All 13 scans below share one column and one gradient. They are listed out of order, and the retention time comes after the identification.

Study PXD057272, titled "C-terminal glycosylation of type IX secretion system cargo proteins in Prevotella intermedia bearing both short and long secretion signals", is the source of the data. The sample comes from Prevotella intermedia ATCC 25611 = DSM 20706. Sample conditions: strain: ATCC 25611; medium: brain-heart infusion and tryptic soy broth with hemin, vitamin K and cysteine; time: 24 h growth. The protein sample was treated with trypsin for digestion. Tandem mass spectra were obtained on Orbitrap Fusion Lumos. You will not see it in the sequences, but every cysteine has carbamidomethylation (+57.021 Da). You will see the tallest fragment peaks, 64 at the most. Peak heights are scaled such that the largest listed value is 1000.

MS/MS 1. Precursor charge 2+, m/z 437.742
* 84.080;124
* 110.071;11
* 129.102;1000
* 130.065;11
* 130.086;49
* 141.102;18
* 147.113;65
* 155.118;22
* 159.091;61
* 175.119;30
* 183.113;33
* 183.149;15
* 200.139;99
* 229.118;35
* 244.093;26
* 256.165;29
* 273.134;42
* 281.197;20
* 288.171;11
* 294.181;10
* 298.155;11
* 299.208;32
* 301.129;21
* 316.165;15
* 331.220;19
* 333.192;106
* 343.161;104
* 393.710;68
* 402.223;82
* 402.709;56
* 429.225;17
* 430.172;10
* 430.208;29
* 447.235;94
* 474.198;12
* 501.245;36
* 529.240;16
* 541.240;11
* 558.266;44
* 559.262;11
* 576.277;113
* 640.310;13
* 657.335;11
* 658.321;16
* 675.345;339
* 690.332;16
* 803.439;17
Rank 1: AKVENWK (near certain)
Assigned peaks: {"147.11": "y1 +K", "333.19": "y2 +W", "447.24": "y3 +N", "576.28": "y4 +E", "675.35": "y5 +V", "803.44": "y6 +K", "402.22": "y6²⁺", "200.14": "b2 +AK", "299.21": "b3 +V", "129.10": "y1-H2O", "130.09": "y1-NH3", "316.17": "y2-NH3", "430.21": "y3-NH3", "558.27": "y4-H2O", "657.34": "y5-H2O", "658.32": "y5-NH3", "393.71": "y6-NH3²⁺", "183.11": "b2-NH3", "281.20": "b3-H2O", "429.23": "p-NH3²⁺", "229.12": "internal VE", "244.09": "internal EN", "273.13": "internal NW-CO", "301.13": "internal NW", "343.16": "internal VEN", "430.17": "internal ENW", "529.24": "internal VENW", "84.08": "Imm-K-NH3", "159.09": "Imm-W"}
Retention time: 20.0 min

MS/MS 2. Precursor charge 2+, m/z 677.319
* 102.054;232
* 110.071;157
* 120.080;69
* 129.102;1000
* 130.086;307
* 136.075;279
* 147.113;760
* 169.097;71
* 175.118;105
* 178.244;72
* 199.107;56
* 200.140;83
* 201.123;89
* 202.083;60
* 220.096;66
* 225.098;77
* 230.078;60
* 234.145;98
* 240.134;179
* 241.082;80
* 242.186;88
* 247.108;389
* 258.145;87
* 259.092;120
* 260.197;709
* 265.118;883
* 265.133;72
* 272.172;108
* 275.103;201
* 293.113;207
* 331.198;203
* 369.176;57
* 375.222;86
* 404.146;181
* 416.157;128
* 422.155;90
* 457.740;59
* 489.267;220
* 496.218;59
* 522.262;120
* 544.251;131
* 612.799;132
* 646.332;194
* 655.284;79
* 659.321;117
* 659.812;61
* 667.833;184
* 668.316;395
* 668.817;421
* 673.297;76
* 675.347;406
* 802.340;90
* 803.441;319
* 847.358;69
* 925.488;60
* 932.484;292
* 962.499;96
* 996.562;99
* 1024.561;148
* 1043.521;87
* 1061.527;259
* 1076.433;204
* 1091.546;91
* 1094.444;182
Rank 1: EYEEKWNDLK (near certain)
Assigned peaks: {"147.11": "y1 +K", "260.20": "y2 +L", "375.22": "y3 +D", "489.27": "y4 +N", "675.35": "y5 +W", "803.44": "y6 +K", "932.48": "y7 +E", "1061.53": "y8 +E", "612.80": "y9²⁺ +Y", "293.11": "b2 +EY", "422.16": "b3 +E", "1094.44": "b8", "129.10": "y1-H2O", "130.09": "y1-NH3", "242.19": "y2-H2O", "457.74": "y7-H2O²⁺", "1043.52": "y8-H2O", "522.26": "y8-H2O²⁺", "275.10": "b2-H2O", "404.15": "b3-H2O", "847.36": "b6-H2O", "1076.43": "b8-H2O", "102.05": "a1", "265.12": "a2", "668.32": "p-H2O²⁺", "202.08": "internal ND-CO", "230.08": "internal ND", "240.13": "internal EK-H2O", "241.08": "internal EE-H2O", "258.15": "internal EK", "259.09": "internal EE", "416.16": "internal WND", "544.25": "internal KWND", "136.08": "Imm-Y", "668.82": "p-H2O²⁺ isotope"}
Retention time: 27.7 min

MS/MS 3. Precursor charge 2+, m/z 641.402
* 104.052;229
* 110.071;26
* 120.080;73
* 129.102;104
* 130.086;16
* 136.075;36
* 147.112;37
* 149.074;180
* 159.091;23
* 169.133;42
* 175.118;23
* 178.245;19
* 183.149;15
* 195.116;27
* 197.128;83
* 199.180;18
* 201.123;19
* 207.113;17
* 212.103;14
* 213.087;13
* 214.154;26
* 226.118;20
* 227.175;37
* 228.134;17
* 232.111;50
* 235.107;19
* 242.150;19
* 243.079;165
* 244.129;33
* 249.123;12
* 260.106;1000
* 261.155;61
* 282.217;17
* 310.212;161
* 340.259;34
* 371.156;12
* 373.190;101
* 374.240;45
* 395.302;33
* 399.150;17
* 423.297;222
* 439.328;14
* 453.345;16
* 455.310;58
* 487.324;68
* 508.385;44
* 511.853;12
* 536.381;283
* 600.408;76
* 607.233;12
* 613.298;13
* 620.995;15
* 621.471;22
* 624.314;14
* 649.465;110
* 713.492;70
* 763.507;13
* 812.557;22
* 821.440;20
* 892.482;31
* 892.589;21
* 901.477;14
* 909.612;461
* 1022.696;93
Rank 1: MQIPVILLINK (near certain)
Assigned peaks: {"147.11": "y1 +K", "261.16": "y2 +N", "374.24": "y3 +I", "487.32": "y4 +L", "600.41": "y5 +L", "713.49": "y6 +I", "812.56": "y7 +V", "909.61": "y8 +P", "455.31": "y8²⁺", "1022.70": "y9 +I", "511.85": "y9²⁺", "260.11": "b2 +MQ", "373.19": "b3 +I", "129.10": "y1-H2O", "130.09": "y1-NH3", "244.13": "y2-NH3", "892.59": "y8-NH3", "243.08": "b2-NH3", "232.11": "a2", "169.13": "internal PV-CO", "197.13": "internal PV", "199.18": "internal IL-CO", "214.15": "internal QI-CO", "227.18": "internal IL", "228.13": "internal IN", "242.15": "internal QI", "310.21": "internal IPV", "340.26": "internal ILL", "423.30": "internal IPVI", "439.33": "internal VILL", "453.35": "internal ILLI", "536.38": "internal PVILL", "649.47": "internal PVILLI", "104.05": "Imm-M"}
Retention time: 52.2 min

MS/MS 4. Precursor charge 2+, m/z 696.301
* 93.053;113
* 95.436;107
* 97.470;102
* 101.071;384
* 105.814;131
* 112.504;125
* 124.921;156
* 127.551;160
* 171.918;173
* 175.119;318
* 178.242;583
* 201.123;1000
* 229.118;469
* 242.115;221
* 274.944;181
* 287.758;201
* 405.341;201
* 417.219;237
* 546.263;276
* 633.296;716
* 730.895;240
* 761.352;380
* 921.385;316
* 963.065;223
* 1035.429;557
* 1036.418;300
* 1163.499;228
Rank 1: DLQNCQSENQR (near certain)
Assigned peaks: {"175.12": "y1 +R", "417.22": "y3 +NQ", "546.26": "y4 +E", "633.30": "y5 +S", "761.35": "y6 +Q", "921.39": "y7 +C", "1035.43": "y8 +N", "1163.50": "y9 +Q", "229.12": "b2 +DL", "201.12": "a2", "101.07": "Imm-Q"}
Retention time: 19.0 min

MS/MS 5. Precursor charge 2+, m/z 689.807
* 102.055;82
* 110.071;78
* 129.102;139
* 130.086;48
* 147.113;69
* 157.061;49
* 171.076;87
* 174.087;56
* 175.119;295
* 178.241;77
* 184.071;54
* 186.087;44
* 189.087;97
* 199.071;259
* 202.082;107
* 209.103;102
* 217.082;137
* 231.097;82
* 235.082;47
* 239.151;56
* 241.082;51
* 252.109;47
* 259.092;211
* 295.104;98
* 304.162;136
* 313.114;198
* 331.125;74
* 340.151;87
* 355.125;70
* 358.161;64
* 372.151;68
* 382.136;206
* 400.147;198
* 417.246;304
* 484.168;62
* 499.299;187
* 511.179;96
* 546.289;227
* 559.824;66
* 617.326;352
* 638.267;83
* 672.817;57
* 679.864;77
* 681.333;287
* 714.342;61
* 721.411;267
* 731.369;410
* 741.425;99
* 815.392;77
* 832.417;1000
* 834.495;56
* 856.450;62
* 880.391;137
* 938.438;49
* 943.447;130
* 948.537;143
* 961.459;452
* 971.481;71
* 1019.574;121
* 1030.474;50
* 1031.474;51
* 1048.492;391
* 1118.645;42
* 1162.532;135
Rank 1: ESNSETNAELER (near certain)
Assigned peaks: {"175.12": "y1 +R", "304.16": "y2 +E", "417.25": "y3 +L", "546.29": "y4 +E", "617.33": "y5 +A", "731.37": "y6 +N", "832.42": "y7 +T", "961.46": "y8 +E", "1048.49": "y9 +S", "1162.53": "y10 +N", "217.08": "b2 +ES", "331.13": "b3 +N", "714.34": "y6-NH3", "815.39": "y7-NH3", "943.45": "y8-H2O", "1030.47": "y9-H2O", "1031.47": "y9-NH3", "199.07": "b2-H2O", "313.11": "b3-H2O", "400.15": "b4-H2O", "102.06": "a1", "189.09": "a2", "174.09": "internal SN-CO", "184.07": "internal SN-H2O", "186.09": "internal NA", "202.08": "internal SN", "231.10": "internal ET"}
Probable second peptide in the scan: EEVANLPRPSHK, 2+, precursor 688.87. Ions: y1 147.11, b2 259.09, b3 358.16, y6 721.41, y7 834.50, y8 948.54, y9 1019.57, y10 1118.65
Retention time: 21.8 min

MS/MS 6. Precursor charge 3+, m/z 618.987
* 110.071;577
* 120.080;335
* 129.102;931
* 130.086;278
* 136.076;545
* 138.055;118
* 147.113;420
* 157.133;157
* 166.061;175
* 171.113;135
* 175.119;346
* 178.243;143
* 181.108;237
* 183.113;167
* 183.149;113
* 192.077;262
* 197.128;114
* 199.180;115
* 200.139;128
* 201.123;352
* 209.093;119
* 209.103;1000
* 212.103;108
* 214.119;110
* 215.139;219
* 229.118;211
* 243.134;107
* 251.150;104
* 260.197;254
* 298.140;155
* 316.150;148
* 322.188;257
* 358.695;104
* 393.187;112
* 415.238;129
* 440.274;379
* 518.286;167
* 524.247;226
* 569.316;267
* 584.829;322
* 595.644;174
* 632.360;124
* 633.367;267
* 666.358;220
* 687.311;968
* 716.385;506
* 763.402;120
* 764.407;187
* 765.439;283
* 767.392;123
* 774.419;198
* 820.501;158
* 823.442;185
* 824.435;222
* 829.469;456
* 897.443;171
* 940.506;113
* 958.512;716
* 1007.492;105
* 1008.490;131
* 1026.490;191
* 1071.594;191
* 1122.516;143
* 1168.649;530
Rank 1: AHLSDYPIELFEHRK (near certain)
Assigned peaks: {"147.11": "y1 +K", "440.27": "y3 +HR", "569.32": "y4 +E", "716.39": "y5 +F", "358.70": "y5²⁺", "829.47": "y6 +L", "415.24": "y6²⁺", "958.51": "y7 +E", "1071.59": "y8 +I", "1168.65": "y9 +P", "584.83": "y9²⁺", "666.36": "y10²⁺ +Y", "767.39": "y12²⁺ +SD", "209.10": "b2 +AH", "322.19": "b3 +L", "524.25": "b5 +SD", "687.31": "b6 +Y", "897.44": "b8 +PI", "1026.49": "b9 +E", "129.10": "y1-H2O", "130.09": "y1-NH3", "940.51": "y7-H2O", "181.11": "a2", "183.11": "internal LS-H2O", "201.12": "internal LS", "215.14": "internal IE-CO", "243.13": "internal IE", "251.15": "internal HL", "298.14": "internal LSD-H2O", "316.15": "internal LSD", "110.07": "Imm-H", "120.08": "Imm-F", "136.08": "Imm-Y"}
Retention time: 34.9 min

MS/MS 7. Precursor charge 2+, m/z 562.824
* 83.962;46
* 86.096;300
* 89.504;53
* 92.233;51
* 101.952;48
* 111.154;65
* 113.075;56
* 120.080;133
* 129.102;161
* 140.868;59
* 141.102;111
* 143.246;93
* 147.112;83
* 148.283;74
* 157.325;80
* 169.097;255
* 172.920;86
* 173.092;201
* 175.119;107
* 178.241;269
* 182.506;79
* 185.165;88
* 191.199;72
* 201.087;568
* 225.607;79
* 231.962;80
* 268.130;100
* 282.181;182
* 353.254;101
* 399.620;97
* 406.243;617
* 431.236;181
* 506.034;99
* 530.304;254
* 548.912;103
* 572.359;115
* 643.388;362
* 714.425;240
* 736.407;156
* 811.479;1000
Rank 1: AELPAIVNAAR (near certain)
Assigned peaks: {"175.12": "y1 +R", "431.24": "y4 +NAA", "530.30": "y5 +V", "643.39": "y6 +I", "714.43": "y7 +A", "811.48": "y8 +P", "406.24": "y8²⁺", "201.09": "b2 +AE", "173.09": "a2", "141.10": "internal PA-CO", "169.10": "internal PA", "282.18": "internal LPA", "86.10": "Imm-L/I"}
Retention time: 36.3 min

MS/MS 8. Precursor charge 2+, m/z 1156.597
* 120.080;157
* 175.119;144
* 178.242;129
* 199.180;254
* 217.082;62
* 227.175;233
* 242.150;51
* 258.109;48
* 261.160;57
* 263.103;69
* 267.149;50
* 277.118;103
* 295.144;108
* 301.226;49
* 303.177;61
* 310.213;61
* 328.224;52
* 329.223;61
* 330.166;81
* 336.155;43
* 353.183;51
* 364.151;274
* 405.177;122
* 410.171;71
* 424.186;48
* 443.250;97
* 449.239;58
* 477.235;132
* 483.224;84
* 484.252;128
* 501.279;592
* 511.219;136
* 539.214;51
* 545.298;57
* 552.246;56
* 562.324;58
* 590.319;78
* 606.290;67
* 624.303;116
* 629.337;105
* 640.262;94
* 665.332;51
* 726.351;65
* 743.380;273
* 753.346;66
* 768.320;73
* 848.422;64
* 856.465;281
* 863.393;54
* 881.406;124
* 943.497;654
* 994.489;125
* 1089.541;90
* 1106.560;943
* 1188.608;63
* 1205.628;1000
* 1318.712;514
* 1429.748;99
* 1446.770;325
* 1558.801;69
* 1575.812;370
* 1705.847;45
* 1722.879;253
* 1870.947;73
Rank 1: IITDFFEQIVYSLNQPTGAR (near certain)
Assigned peaks: {"175.12": "y1 +R", "303.18": "y3 +GA", "501.28": "y5 +PT", "629.34": "y6 +Q", "743.38": "y7 +N", "856.47": "y8 +L", "943.50": "y9 +S", "1106.56": "y10 +Y", "1205.63": "y11 +V", "1318.71": "y12 +I", "1446.77": "y13 +Q", "1575.81": "y14 +E", "1722.88": "y15 +F", "227.18": "b2 +II", "328.22": "b3 +T", "443.25": "b4 +D", "590.32": "b5 +F", "994.49": "b8 +FEQ", "484.25": "y5-NH3", "726.35": "y7-NH3", "1429.75": "y13-NH3", "1558.80": "y14-NH3", "1705.85": "y15-NH3", "310.21": "b3-H2O", "848.42": "b7-H2O", "199.18": "a2", "562.32": "a5", "217.08": "internal TD", "242.15": "internal QI", "258.11": "internal EQ", "263.10": "internal DF", "267.15": "internal FF-CO", "277.12": "internal FE", "295.14": "internal FF", "330.17": "internal ITD", "364.15": "internal TDF", "405.18": "internal FEQ", "410.17": "internal DFF", "424.19": "internal FFE", "477.24": "internal ITDF", "511.22": "internal TDFF", "539.21": "internal DFFE", "552.25": "internal FFEQ", "120.08": "Imm-F"}
Retention time: 64.1 min

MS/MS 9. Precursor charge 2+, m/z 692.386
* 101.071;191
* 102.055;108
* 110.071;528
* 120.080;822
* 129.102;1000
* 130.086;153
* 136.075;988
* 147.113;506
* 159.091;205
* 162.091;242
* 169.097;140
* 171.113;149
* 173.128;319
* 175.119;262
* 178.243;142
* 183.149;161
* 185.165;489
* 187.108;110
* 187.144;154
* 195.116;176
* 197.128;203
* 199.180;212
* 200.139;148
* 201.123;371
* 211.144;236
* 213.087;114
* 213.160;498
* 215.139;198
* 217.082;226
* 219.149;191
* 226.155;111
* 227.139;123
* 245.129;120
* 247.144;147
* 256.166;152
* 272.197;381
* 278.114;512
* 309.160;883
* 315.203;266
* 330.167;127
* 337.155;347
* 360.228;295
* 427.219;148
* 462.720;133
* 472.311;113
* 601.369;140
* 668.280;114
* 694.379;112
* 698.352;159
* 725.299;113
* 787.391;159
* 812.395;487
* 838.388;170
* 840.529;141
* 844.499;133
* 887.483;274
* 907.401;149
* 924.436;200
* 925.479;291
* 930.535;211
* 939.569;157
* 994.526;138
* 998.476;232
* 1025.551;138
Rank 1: LVFVIGGPYGFSK (near certain)
Assigned peaks: {"147.11": "y1 +K", "698.35": "y6", "812.40": "y8 +GG", "925.48": "y9 +I", "213.16": "b2 +LV", "360.23": "b3 +F", "129.10": "y1-H2O", "130.09": "y1-NH3", "185.17": "a2", "120.08": "Imm-F", "136.08": "Imm-Y"}
Retention time: 49.4 min

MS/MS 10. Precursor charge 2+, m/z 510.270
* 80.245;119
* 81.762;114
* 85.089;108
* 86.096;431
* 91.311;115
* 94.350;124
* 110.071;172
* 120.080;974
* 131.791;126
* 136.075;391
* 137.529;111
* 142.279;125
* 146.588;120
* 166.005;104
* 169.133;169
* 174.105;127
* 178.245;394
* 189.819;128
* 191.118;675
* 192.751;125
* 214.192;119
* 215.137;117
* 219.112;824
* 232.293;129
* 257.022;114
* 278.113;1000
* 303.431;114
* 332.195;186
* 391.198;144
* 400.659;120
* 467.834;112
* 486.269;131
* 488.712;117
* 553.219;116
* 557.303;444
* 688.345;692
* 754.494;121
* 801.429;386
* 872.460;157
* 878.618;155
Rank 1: FALMATHTK (near certain)
Assigned peaks: {"486.27": "y4", "557.30": "y5 +A", "688.35": "y6 +M", "801.43": "y7 +L", "872.46": "y8 +A", "219.11": "b2 +FA", "332.20": "b3 +L", "191.12": "a2", "86.10": "Imm-L/I", "110.07": "Imm-H", "120.08": "Imm-F"}
Retention time: 26.5 min

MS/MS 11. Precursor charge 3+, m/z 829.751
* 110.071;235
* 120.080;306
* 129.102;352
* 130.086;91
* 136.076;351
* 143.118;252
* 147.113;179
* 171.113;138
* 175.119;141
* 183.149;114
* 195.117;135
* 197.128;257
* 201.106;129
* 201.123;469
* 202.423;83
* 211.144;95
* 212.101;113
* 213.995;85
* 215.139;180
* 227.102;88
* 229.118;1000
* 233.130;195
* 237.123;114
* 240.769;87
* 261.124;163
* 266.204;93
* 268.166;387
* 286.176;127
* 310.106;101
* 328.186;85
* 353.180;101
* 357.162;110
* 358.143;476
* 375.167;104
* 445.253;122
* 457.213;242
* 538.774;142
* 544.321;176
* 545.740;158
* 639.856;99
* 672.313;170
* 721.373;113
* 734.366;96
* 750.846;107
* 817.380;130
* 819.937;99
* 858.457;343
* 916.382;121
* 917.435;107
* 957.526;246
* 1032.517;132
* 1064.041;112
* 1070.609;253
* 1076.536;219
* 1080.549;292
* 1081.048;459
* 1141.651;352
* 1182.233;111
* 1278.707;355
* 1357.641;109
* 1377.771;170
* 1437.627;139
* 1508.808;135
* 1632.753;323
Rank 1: VEVPYNNYMVHALVWQVNVGR (very likely)
Assigned peaks: {"175.12": "y1 +R", "445.25": "y4 +NVG", "544.32": "y5 +V", "858.46": "y7 +WQ", "957.53": "y8 +V", "1070.61": "y9 +L", "1141.65": "y10 +A", "1278.71": "y11 +H", "639.86": "y11²⁺", "1377.77": "y12 +V", "1508.81": "y13 +M", "1080.55": "y18²⁺", "229.12": "b2 +VE", "328.19": "b3 +V", "201.12": "a2", "375.17": "internal PYN", "110.07": "Imm-H", "136.08": "Imm-Y", "1081.05": "y18²⁺ isotope"}
Retention time: 49.1 min

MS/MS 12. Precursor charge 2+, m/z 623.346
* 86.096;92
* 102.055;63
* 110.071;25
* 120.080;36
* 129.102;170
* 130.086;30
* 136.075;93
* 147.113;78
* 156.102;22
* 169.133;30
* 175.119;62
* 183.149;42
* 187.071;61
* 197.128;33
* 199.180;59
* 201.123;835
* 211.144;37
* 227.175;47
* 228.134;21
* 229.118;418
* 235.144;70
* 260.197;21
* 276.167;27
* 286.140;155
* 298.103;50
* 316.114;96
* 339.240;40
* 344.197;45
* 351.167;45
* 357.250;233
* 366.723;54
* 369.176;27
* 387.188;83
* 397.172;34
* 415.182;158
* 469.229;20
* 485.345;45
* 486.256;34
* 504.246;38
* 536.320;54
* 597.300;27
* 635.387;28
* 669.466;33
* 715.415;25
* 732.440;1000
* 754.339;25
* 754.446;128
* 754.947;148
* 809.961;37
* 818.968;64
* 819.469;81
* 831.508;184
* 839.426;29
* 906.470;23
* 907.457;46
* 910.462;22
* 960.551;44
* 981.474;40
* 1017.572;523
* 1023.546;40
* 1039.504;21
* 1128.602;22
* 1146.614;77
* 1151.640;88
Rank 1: VEGEVPVFITR (near certain)
Assigned peaks: {"175.12": "y1 +R", "276.17": "y2 +T", "536.32": "y4 +FI", "635.39": "y5 +V", "732.44": "y6 +P", "366.72": "y6²⁺", "831.51": "y7 +V", "960.55": "y8 +E", "1017.57": "y9 +G", "1146.61": "y10 +E", "229.12": "b2 +VE", "286.14": "b3 +G", "415.18": "b4 +E", "715.42": "y6-NH3", "1128.60": "y10-H2O", "397.17": "b4-H2O", "839.43": "b8-H2O", "201.12": "a2", "387.19": "a4", "169.13": "internal VP-CO", "187.07": "internal EG", "197.13": "internal VP", "298.10": "internal EGE-H2O", "316.11": "internal EGE", "344.20": "internal PVF", "86.10": "Imm-L/I", "102.06": "Imm-E", "120.08": "Imm-F"}
Retention time: 40.1 min

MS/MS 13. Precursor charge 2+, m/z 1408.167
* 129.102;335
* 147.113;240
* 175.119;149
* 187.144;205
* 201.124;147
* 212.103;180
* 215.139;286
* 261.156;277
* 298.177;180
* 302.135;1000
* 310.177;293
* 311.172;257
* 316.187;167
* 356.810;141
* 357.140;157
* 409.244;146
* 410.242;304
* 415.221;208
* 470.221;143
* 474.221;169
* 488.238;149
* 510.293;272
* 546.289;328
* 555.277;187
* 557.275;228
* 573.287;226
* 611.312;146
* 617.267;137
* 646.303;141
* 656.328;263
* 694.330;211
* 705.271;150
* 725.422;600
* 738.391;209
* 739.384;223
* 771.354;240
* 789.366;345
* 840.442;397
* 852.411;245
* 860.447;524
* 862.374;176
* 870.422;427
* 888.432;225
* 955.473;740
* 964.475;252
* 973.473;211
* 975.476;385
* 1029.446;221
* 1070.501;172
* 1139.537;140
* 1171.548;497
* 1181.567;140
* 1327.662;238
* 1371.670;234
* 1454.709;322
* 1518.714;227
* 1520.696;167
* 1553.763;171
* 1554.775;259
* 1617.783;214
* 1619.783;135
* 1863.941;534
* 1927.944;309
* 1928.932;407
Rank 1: SDVLGTTDVPNVVM(+15.99)TVTDDDSKTVYK (very likely)
Assigned peaks: {"147.11": "y1 +K", "310.18": "y2 +Y", "409.24": "y3 +V", "510.29": "y4 +T", "725.42": "y6 +SK", "840.44": "y7 +D", "955.47": "y8 +D", "1070.50": "y9 +D", "1171.55": "y10 +T", "1371.67": "y12 +TV", "1518.71": "y13 +M(+15.99)", "1617.78": "y14 +V", "1927.94": "y17 +PNV", "964.48": "y17²⁺", "302.14": "b3 +SDV", "415.22": "b4 +L", "573.29": "b6 +GT", "789.37": "b8 +TD", "888.43": "b9 +V", "129.10": "y1-H2O", "1454.71": "y13-CH4SO", "1553.76": "y14-CH4SO", "1863.94": "y17-CH4SO", "555.28": "b6-H2O", "656.33": "b7-H2O", "771.35": "b8-H2O", "870.42": "b9-H2O", "1181.57": "b12-NH3", "201.12": "internal TV", "212.10": "internal PN", "311.17": "internal VPN", "410.24": "internal VPNV", "557.28": "internal PNVVM(+15.99)", "1554.78": "y14-CH4SO isotope", "1928.93": "y17 isotope"}
Retention time: 45.3 min